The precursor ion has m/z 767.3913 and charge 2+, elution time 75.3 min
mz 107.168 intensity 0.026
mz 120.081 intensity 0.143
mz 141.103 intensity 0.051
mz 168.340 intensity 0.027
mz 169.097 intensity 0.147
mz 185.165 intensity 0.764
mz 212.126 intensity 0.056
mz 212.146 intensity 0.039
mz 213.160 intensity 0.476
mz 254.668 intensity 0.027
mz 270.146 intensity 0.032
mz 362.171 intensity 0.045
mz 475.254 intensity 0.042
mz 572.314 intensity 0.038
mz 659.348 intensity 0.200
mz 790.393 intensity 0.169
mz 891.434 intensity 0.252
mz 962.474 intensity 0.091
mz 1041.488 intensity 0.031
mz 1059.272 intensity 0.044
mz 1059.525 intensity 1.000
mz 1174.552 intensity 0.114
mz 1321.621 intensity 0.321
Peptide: IVFDPATMSARPAAS
Confidence in the match: confident, 99%
Mods: none
Molecular formula: C67H108N18O21S
Precursor error: +1.5 ppm
Explained intensity: 93%
Bond coverage: 7 of 14
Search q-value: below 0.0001
Order not fixed by the main ion series: I1-V2, P5-A6, A10-S15
Matched peaks: 659.35: y7, 790.39: y8, 891.43: y9, 1059.53: y11, 1174.55: y12, 1321.62: y13, 213.16: b2, 475.25: b4, 962.47: b9, 185.17: a2, 141.10: internal PA-CO, 169.10: internal PA, 270.15: internal PAT, 362.17: internal VFD, 120.08: F immonium

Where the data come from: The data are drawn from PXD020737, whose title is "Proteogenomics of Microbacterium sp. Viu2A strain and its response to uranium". The sample material stems from Microbacterium sp. Sample conditions: strain: Viu2A. Digested with trypsin. The peptides were measured on Q Exactive HF.